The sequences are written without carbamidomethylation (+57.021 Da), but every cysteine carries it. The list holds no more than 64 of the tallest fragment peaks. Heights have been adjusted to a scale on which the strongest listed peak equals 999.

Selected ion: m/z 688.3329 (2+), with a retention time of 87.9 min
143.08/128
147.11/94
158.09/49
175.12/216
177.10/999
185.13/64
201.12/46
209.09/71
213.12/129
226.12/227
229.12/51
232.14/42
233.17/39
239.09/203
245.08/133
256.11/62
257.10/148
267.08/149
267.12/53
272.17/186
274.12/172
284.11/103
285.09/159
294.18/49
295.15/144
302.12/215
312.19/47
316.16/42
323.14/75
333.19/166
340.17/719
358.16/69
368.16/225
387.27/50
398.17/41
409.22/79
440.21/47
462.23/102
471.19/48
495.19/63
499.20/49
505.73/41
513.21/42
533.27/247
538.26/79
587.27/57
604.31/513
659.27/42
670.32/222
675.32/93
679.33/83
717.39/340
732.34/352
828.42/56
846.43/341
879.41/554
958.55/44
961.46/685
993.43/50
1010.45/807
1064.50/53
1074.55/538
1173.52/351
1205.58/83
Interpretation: [Acetyl]-QMLDELAAETGR
Reliability: 50%
Also possible: anything else (50%)
Ions assigned: 175.12 [y1 +R], 232.14 [y2 +G], 333.19 [y3 +T], 462.23 [y4 +E], 533.27 [y5 +A], 604.31 [y6 +A], 717.39 [y7 +L], 846.43 [y8 +E], 961.46 [y9 +D], 1074.55 [y10 +L], 1205.58 [y11 +M], 302.12 [b2 +[Acetyl]-QM], 659.27 [b5 +LDE], 158.09 [y1-17], 316.16 [y3-17], 828.42 [y8-18], 284.11 [b2-18], 285.09 [b2-17], 398.17 [b3-17], 513.21 [b4-17], 143.08 [a1], 274.12 [a2], 679.33 [p-18^2+], 358.16 [internal-LDE]

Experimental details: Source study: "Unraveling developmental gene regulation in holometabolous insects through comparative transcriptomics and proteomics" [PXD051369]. Organism of origin: Bombyx mori. Sample details: material: whole animal; time: pupa, day 3 post-pupation; stage: pupa. Digestion: trypsin. For these measurements the instrument was Orbitrap Exploris 480 and fragmentation was done by HCD.